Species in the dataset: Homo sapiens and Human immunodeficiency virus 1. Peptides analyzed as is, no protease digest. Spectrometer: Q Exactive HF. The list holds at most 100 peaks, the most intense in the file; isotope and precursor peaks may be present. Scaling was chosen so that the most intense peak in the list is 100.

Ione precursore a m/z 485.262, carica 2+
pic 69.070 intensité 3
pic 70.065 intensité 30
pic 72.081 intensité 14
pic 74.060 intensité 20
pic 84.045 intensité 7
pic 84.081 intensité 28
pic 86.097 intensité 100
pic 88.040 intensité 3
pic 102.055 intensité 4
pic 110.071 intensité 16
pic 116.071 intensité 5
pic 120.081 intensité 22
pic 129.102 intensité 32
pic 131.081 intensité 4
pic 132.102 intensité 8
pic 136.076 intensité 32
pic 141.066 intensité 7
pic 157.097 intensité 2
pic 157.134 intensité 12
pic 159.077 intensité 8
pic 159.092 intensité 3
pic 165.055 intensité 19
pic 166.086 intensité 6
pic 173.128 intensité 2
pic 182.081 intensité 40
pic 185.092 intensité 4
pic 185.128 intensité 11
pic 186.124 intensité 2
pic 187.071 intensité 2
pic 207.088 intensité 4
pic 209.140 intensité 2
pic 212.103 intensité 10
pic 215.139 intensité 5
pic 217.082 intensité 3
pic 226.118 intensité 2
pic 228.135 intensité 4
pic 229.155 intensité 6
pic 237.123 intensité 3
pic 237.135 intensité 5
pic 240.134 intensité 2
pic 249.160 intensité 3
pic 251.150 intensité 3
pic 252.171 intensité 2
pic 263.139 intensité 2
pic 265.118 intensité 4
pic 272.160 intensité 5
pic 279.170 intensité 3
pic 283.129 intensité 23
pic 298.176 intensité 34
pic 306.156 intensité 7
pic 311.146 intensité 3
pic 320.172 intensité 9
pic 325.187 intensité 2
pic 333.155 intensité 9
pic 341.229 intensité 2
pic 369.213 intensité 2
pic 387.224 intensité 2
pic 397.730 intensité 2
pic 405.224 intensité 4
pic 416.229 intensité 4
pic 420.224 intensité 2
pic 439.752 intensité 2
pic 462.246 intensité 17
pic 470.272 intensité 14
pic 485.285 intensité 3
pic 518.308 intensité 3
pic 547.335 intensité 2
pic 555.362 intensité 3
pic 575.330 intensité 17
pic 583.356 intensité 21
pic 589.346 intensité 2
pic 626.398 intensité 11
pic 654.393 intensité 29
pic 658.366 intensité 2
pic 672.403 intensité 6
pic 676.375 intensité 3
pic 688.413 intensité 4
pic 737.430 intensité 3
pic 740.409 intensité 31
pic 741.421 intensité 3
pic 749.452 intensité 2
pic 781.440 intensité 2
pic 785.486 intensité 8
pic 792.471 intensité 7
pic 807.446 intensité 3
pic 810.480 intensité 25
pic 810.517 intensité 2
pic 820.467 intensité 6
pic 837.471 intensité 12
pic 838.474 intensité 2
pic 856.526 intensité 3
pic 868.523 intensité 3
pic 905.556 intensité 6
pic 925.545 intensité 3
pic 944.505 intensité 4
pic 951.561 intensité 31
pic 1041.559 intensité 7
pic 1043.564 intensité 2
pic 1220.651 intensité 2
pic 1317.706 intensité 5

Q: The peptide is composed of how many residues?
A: Number of residues: 9.

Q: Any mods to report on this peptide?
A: Nope.

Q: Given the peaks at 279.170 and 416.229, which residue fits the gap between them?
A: The two peaks differ by 137.059; this matches histidine (H), residue mass 137.059.

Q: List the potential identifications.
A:
1. ASAPQVHIF (very high, 99%)

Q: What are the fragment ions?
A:
* 70.065 = imm. P
* 72.081 = imm. V
* 84.045 = imm. Q-NH3
* 86.097 = imm. L/I
* 110.071 = imm. H
* 120.081 = imm. F
* 131.081 = a(2)
* 141.066 = b(2)-H2O
* 159.077 = b(2)
* 166.086 = y(1)
* 212.103 = b(3)-H2O
* 279.170 = y(2)
* 325.187 = internal-PQV
* 416.229 = y(3)
* 462.246 = internal-PQVH
* 575.330 = internal-PQVHI
* 740.409 = y(6)

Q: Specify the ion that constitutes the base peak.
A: m/z 86.097 is labelled imm. L/I, which refers to the immonium ion of leucine or isoleucine.

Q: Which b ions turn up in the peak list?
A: b2.

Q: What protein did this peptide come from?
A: Oxytocin receptor (OXTR, P30559, Homo sapiens), residues 167 to 175.